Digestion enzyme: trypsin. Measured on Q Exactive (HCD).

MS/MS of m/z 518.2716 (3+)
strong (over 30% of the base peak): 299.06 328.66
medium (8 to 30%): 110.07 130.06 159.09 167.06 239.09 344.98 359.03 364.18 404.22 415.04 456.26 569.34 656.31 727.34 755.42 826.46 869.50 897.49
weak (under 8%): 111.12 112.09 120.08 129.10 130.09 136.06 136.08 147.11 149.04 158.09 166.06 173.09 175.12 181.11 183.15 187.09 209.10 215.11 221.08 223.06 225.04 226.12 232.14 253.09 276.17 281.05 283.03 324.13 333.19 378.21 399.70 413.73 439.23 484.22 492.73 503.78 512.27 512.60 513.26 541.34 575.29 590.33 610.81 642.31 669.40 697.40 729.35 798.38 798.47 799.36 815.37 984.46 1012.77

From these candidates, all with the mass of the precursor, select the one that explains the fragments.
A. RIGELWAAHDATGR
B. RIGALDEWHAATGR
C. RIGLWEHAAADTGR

A = RIGELWAAHDATGR.

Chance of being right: 0.99
Fragment ions:
immonium H: 110.07
immonium R-NH3: 112.09
y1-NH3: 158.09
immonium W: 159.09
int AT: 173.09
y1: 175.12
int AH-CO: 181.11
int AH: 209.10
y2-NH3: 215.11
y2: 232.14
int HD: 253.09
b5-H2O²⁺: 276.17
int AHD: 324.13
y6²⁺: 328.66
y3: 333.19
y7²⁺: 364.18
b6²⁺: 378.21
y8²⁺: 399.70
y4: 404.22
b7²⁺: 413.73
b4-NH3: 439.23
b4: 456.26
y9-NH3²⁺: 484.22
y9²⁺: 492.73
precursor-H2O³⁺: 512.27
precursor-NH3³⁺: 512.60
a5: 541.34
b5: 569.34
b10²⁺: 575.29
b11²⁺: 610.81
y12²⁺: 642.31
y6: 656.31
b6: 755.42
y8: 798.38
b7: 826.46
a8: 869.50
b8: 897.49
y9: 984.46